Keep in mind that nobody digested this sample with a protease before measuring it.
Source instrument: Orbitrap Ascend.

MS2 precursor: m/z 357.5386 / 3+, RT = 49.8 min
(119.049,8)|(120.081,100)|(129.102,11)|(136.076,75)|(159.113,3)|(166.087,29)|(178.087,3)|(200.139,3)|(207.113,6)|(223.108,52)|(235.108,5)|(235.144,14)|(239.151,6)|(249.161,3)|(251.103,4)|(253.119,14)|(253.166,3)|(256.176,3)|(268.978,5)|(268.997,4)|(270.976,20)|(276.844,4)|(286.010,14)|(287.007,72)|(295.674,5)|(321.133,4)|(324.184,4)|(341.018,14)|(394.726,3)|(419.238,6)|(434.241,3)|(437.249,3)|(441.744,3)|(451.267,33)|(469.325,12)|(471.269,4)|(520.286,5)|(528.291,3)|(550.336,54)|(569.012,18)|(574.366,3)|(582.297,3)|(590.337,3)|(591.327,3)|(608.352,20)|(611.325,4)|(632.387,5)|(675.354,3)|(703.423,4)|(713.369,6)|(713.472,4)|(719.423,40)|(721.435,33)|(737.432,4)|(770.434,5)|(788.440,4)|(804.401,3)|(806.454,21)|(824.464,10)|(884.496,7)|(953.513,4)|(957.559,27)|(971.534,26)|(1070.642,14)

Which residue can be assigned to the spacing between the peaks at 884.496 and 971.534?
The separation is 87.038, consistent with serine (S) at residue mass 87.032.

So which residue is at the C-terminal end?
Phenylalanine (F)

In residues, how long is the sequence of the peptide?
Residue count: 9.

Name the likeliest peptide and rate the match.
1) VSYLRAKSF 99%

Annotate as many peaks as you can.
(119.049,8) none|(120.081,100) imm F|(129.102,11) none|(136.076,75) imm Y|(159.113,3) a2|(166.087,29) y1|(178.087,3) none|(200.139,3) none|(207.113,6) none|(223.108,52) none|(235.108,5) y2-H2O|(235.144,14) none|(239.151,6) none|(249.161,3) none|(251.103,4) none|(253.119,14) y2|(253.166,3) none|(256.176,3) none|(268.978,5) none|(268.997,4) none|(270.976,20) none|(276.844,4) none|(286.010,14) none|(287.007,72) none|(295.674,5) y5-H2O^2|(321.133,4) none|(324.184,4) none|(341.018,14) none|(394.726,3) none|(419.238,6) none|(434.241,3) y4-H2O|(437.249,3) none|(441.744,3) none|(451.267,33) none|(469.325,12) internal LRAK|(471.269,4) none|(520.286,5) internal SYLR|(528.291,3) none|(550.336,54) none|(569.012,18) none|(574.366,3) none|(582.297,3) none|(590.337,3) y5-H2O|(591.327,3) y5-NH3|(608.352,20) y5|(611.325,4) none|(632.387,5) none|(675.354,3) none|(703.423,4) y6-H2O|(713.369,6) none|(713.472,4) none|(719.423,40) none|(721.435,33) y6|(737.432,4) none|(770.434,5) none|(788.440,4) none|(804.401,3) none|(806.454,21) none|(824.464,10) none|(884.496,7) y7|(953.513,4) y8-H2O|(957.559,27) none|(971.534,26) y8|(1070.642,14) none

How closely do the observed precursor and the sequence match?
Using the theoretical m/z of 357.5380, one obtains an error of +1.8 ppm.

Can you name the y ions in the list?
y1, y2, y5, y6, y7 and y8.